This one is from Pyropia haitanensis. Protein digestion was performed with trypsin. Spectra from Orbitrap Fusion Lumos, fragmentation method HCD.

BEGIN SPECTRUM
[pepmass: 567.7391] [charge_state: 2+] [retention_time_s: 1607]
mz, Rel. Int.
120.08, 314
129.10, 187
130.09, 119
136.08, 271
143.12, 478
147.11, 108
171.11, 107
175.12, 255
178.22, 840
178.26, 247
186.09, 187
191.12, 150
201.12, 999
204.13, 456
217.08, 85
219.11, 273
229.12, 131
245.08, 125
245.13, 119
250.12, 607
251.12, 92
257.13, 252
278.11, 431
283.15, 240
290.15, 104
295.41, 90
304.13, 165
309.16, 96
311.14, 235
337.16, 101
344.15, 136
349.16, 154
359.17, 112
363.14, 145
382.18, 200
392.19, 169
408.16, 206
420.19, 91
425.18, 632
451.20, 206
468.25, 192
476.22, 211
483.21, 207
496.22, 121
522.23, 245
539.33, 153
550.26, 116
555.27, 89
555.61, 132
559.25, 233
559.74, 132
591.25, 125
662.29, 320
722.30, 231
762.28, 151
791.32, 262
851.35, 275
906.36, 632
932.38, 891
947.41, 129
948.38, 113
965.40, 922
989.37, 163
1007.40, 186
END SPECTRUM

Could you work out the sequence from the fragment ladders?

A precursor at m/z 567.7391 with charge 2+ means a neutral mass of 1133.464 Da.

The y ladder begins at 19.018 (water plus a proton) and is read from the C-terminus:
y1 175.12: +156.10 = R
y2 290.15: +115.03 = D
y3 476.22: +186.07 = W
y4 591.25: +115.03 = D
y5 662.29: +71.04 = A
y6 791.32: +129.03 = E
y7 906.36: +115.04 = D
Last y -> MH+ (whole peptide): 228.11 = a gap, perhaps D + L/I, or E + V, or M + P

b fragments, read from the N-terminus, starting with one proton (1.007):
b2 229.12: +228.11 = a gap, perhaps D + L/I, or E + V, or M + P
b3 344.15: +115.03 = D

These singly charged ions give only part of the sequence: (228.11 Da)DEADWDR.

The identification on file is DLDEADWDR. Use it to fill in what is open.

DL accounts for the 228.11 gap (calc. 228.111).
Total: 1133.463 Da calculated, 1133.464 Da from the precursor.

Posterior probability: 99%
Ions assigned: 175.12: y1 | 201.12: a2 | 229.12: b2 | 290.15: y2 | 344.15: b3 | 476.22: y3 | 591.25: y4 | 662.29: y5 | 791.32: y6 | 906.36: y7